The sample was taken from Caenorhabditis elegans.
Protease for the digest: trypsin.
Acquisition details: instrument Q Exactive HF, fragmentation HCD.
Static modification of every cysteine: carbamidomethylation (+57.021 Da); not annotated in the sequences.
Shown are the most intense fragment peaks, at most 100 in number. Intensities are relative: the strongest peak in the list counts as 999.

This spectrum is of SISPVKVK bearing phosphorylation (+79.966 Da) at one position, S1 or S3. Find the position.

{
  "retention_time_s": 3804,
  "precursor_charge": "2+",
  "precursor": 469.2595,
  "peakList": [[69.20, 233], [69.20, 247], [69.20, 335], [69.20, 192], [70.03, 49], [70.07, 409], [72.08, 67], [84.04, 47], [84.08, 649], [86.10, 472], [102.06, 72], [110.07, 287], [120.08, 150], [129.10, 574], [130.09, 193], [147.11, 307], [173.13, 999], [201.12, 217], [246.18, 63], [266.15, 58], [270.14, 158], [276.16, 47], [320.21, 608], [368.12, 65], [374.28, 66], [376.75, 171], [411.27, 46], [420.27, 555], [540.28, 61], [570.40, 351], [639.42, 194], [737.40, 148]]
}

Checked against b2 at 201.12 and y6 at 737.40: S3 fits, no fit for S1. Site = S3; peptide = SIS[+79.9663]PVKVK.

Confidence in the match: secure, 99%
Annotation: 70.07 imm P | 72.08 imm V | 84.08 imm K-NH3 | 86.10 imm L/I | 129.10 y1-H2O | 130.09 y1-NH3 | 147.11 y1 | 173.13 a2 | 201.12 b2 | 246.18 y2 | 270.14 b3-H3PO4 | 320.21 y6-H3PO4++ | 368.12 b3 | 374.28 y3 | 376.75 y7-H3PO4++ | 420.27 precursor-H3PO4++ | 570.40 y5 | 639.42 y6-H3PO4 | 737.40 y6